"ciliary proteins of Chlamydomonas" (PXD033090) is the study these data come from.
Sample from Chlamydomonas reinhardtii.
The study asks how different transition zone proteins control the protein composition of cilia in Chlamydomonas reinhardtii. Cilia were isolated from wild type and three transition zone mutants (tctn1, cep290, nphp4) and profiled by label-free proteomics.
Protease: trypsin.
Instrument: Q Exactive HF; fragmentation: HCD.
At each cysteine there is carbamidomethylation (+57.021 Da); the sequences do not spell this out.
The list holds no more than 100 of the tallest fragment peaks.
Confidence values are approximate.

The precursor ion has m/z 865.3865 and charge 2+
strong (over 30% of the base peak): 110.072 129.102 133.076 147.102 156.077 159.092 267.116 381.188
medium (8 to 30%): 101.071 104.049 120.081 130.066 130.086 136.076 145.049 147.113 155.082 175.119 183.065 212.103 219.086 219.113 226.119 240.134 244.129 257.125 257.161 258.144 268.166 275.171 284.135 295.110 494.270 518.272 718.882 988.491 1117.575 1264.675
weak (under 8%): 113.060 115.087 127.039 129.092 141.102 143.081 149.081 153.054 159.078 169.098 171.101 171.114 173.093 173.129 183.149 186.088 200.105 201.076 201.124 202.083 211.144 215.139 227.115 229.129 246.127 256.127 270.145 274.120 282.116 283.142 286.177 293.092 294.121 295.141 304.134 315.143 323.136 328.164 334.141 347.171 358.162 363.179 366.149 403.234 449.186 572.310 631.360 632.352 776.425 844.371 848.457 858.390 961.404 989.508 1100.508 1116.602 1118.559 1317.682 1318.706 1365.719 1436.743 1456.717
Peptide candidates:
* AAGGATCAQMWMIPGAH, probability 0.99
Molecular formula: C73H112N22O21S3
Theoretical neutral mass: 1728.7535 Da
Share of listed intensity explained: 30%
Backbone bonds with an ion: 9 of 16
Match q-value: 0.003
Protein match: Uncharacterized protein (CHLRE_17g728650v5, A0A2K3CQT7)
Neutral mass: 1728.758 Da
Specificity: one end was not made by the enzyme
Fragment annotation: y4 at 381.188, y1 at 156.077, imm(W) at 159.092, imm(H) at 110.072, b4 at 257.125, imm(Q) at 101.071, int(PGA) at 226.119, int(IPG) at 268.166, y5 at 494.270, y3 at 284.135, y4-H2O at 363.179, y2 at 227.115, a2 at 115.087, b2 at 143.081, int(AGG) at 186.088, a4 at 229.129, b3 at 200.105, b5 at 328.164